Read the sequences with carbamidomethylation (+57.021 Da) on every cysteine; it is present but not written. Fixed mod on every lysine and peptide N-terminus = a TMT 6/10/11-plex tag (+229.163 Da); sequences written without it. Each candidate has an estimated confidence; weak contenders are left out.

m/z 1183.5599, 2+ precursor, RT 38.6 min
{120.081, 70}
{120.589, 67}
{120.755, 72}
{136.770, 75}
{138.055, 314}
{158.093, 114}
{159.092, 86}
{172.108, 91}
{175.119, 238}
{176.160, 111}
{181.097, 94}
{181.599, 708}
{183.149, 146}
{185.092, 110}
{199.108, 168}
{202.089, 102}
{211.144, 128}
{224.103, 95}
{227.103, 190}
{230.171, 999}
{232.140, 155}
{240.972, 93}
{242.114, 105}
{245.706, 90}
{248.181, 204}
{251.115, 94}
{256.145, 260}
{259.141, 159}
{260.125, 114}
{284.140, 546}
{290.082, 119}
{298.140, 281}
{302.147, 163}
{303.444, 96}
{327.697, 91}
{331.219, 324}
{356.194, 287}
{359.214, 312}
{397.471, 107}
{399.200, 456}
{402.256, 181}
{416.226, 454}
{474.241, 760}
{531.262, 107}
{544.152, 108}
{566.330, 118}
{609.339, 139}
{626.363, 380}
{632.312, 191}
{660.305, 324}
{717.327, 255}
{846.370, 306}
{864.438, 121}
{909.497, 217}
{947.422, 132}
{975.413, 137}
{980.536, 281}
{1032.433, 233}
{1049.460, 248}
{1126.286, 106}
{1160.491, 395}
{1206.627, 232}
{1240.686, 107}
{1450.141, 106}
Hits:
1. EDGEGEEGQPEAPWPLPSGR | firm
PTMs: only the fixed ones
Formula: C99[13C]4H153N26[15N]O37
Share of listed intensity explained: 69%
Cleavages seen: 15 of 19
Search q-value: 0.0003
Order not fixed by the main ion series: P10-E11, P13-W14, P15-L16, P17-S18
Peak assignments: {"158.093": "y1-NH3", "159.092": "imm W", "175.119": "y1", "183.149": "PL-CO internal", "185.092": "PS internal", "199.108": "PE-CO internal", "211.144": "PL internal", "224.103": "PSG-H2O internal", "227.103": "PE internal", "230.171": "intact tag", "232.140": "y2", "242.114": "PSG internal", "256.145": "PW-CO internal", "284.140": "PW internal", "298.140": "PEA internal", "302.147": "y3-NH3", "331.219": "a1", "359.214": "b1", "399.200": "y4-NH3", "416.226": "y4", "474.241": "b2", "531.262": "b3", "609.339": "y6-NH3", "626.363": "y6", "632.312": "a4", "660.305": "b4", "717.327": "b5", "846.370": "b6", "909.497": "y8", "947.422": "a7", "975.413": "b7", "980.536": "y9", "1032.433": "b8", "1160.491": "b9", "1206.627": "y11"}

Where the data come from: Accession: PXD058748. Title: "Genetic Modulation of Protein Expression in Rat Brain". Taxon: Rattus norvegicus. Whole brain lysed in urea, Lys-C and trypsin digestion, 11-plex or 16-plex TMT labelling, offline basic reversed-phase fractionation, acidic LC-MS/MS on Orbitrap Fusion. The enzyme used for digestion was trypsin. Instrument: Orbitrap Fusion (fragmentation by HCD).